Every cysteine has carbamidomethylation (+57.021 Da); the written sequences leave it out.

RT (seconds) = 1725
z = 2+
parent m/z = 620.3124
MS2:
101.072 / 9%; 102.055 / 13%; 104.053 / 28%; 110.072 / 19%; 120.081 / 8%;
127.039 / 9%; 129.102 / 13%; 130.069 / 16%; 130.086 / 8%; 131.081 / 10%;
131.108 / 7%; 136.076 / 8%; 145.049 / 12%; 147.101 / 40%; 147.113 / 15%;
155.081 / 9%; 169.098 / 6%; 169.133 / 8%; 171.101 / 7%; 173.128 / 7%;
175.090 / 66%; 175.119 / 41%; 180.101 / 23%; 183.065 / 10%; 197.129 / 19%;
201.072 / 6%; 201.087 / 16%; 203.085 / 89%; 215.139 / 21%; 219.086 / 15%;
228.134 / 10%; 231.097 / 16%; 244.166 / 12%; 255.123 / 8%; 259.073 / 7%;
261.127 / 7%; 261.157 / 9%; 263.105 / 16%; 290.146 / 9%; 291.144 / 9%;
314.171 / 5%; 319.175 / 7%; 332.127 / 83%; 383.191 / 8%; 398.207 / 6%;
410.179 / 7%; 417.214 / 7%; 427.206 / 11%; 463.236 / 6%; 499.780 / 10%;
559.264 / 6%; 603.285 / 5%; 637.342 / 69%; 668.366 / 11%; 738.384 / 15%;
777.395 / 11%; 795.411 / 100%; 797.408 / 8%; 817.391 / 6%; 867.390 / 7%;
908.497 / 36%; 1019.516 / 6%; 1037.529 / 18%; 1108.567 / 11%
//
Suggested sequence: MAEIGTPIHDR (near certain)
PTMs: none
Chemical formula: C52H86N16O17S
Monoisotopic mass: 1238.6078 Da
Precursor error: +2.0 ppm
Share of listed intensity explained: 60%
Backbone bonds with an ion: 9 of 10
Source protein: Uncharacterized protein (CHLRE_12g546600v5, A8IYA1)
Location: 339-349
Measured neutral mass: 1238.610 Da
Identified fragments:
102.055 → imm E
104.053 → imm M
110.072 → imm H
175.090 → a2
175.119 → y1
201.087 → internal-AE
203.085 → b2
290.146 → y2
314.171 → internal-AEI
319.175 → y5²⁺
332.127 → b3
398.207 → y7²⁺
410.179 → y3-NH3
427.206 → y3
603.285 → b6
637.342 → y5
738.384 → y6
777.395 → y7-H2O
795.411 → y7
908.497 → y8
1019.516 → y9-H2O
1037.529 → y9
1108.567 → y10

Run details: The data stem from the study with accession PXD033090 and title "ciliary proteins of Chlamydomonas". Species: Chlamydomonas reinhardtii. The sample: strain: 21gr (CC-1690, mt+); genotype: wild type; material: cilia. Protease used: trypsin. Spectra were recorded on Q Exactive HF using HCD fragmentation.